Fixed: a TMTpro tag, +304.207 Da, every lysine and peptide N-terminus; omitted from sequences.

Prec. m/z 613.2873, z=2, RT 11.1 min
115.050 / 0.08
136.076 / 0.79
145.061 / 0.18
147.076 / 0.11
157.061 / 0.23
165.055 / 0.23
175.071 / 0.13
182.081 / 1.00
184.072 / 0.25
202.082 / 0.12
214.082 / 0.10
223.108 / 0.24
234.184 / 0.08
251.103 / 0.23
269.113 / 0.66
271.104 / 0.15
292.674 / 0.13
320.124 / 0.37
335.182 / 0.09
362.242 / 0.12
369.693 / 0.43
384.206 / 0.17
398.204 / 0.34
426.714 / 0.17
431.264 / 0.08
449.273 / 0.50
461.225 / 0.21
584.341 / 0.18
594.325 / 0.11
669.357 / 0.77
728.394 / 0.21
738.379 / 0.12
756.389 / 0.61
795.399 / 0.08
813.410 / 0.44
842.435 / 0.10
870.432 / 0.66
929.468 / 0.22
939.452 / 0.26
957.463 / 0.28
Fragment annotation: 182.081: y1; 269.113: y2; 362.242: b1; 449.273: b2; 669.357: b4; 756.389: b5; 813.410: b6; 870.432: b7; 957.463: b8; 251.103: y2-H2O; 431.264: b2-H2O; 594.325: b3-H2O; 738.379: b5-H2O; 795.399: b6-H2O; 939.452: b8-H2O; 584.341: a3; 728.394: a5; 842.435: a7; 929.468: a8; 115.050: internal-GG; 145.061: internal-GS; 147.076: internal-SS-CO; 157.061: internal-SS-H2O; 175.071: internal-SS; 184.072: internal-GSG-H2O; 202.082: internal-GSG; 136.076: immonium Y
Rank 1: GSYGSGGSSY 0.99
Mods: only the fixed ones; Cleavages seen: 8 of 9; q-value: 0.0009; Protein's organism: Homo sapiens; Measured neutral mass: 1224.560 Da

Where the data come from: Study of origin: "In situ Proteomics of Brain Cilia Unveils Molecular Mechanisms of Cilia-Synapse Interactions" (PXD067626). The sample was taken from Mus musculus. Sample conditions: extract: streptavidin-enriched biotinylated proteins; fraction: fraction 3. The digestion used trypsin. These are HCD spectra.